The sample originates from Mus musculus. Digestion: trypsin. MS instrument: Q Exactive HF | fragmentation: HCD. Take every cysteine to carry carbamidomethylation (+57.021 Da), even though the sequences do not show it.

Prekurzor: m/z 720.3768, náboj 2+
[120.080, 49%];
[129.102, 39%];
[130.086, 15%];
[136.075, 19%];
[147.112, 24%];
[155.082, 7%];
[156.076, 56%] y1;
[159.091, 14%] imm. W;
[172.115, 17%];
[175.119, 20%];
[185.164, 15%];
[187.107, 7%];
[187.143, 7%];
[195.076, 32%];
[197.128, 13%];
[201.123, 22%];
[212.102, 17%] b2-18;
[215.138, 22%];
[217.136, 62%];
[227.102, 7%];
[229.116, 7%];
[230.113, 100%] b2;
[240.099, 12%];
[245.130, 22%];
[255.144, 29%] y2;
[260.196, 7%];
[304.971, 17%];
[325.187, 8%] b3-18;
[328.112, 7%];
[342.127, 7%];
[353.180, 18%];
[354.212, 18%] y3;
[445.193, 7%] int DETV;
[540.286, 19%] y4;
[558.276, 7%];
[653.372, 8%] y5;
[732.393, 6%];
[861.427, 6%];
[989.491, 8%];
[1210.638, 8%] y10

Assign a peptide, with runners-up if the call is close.
TQLDETVLWVVH (prob. 99%)

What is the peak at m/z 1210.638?
The ion y10 accounts for m/z 1210.638: the last 10 residues (LDETVLWVVH), charge 1+.

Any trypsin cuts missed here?
It has none.

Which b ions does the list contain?
b2.

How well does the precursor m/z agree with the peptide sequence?
Computed m/z 720.3801, giving -4.6 ppm error.